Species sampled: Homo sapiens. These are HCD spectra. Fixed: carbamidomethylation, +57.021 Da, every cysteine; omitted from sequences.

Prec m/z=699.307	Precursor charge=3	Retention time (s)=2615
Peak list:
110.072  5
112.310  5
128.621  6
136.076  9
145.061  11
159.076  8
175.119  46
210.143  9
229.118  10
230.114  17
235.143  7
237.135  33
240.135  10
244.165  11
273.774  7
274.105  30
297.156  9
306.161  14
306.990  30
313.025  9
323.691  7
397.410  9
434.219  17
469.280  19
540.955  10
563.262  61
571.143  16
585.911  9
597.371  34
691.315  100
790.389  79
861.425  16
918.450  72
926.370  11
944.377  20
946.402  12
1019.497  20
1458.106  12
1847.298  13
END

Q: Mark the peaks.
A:
691.315	y5
790.389	y6
918.450	y8
563.262	y4
175.119	y1
274.105	b3
1019.497	y9
434.219	y3
230.114	int TGA
861.425	y7
306.161	y2
946.402	b11
145.061	b2
159.076	int TG

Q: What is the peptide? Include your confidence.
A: SGEMGAGDGLAMTGAVQEQMR
Confidence: probable

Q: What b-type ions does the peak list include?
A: b2, b3 and b11.

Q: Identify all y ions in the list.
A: y1, y2, y3, y4, y5, y6, y7, y8 and y9.